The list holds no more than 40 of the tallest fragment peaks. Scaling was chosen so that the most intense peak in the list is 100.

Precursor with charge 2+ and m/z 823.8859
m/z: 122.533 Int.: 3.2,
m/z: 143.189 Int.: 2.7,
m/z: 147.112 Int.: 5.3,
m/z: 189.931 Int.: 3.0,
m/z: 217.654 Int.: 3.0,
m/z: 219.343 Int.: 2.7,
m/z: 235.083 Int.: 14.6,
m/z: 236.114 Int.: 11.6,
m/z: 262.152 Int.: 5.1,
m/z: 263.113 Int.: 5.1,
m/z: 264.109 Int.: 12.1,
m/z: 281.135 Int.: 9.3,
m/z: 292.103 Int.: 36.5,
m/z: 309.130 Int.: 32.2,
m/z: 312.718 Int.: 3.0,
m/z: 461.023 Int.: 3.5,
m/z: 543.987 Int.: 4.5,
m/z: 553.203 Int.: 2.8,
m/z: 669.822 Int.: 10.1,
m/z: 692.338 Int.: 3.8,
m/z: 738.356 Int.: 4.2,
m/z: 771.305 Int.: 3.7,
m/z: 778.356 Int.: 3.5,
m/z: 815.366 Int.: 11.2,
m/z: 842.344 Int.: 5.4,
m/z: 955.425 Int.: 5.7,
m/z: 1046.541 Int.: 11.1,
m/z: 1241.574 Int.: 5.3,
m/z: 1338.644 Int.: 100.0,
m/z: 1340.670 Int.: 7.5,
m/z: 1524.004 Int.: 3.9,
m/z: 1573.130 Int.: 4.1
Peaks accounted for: 147.112: y1 | 692.338: y6 | 1241.574: y11 | 1338.644: y12 | 669.822: y12++ | 738.356: y13++ | 309.130: b2 | 842.344: b7 | 955.425: b8 | 292.103: b2-NH3 | 281.135: a2 | 815.366: precursor-NH3++
Likeliest peptide: (+57.02)-NHPSGEYLSEETVK (0.15) / (+57.02)-NHPSGEYISEETVK (0.15) / NH(+57.02)PSGEYLSEETVK (0.05)
Precursor neutral mass: 1645.757 Da

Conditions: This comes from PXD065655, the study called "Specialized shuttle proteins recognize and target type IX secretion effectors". Species of origin: Flavobacterium johnsoniae. Recorded for this sample: strain: CJ1827 (streptomycin-resistant derivative of ATCC 17061); material: cell lysate; medium: Casitone Yeast Extract (CYE); extract: anti-GFP co-immunoprecipitation after DSSO cross-linking. Cleaved with trypsin. Instrument = Q Exactive Plus. Peaks come from MaxQuant's processed lists, in which most multiply charged fragments are given as 1+.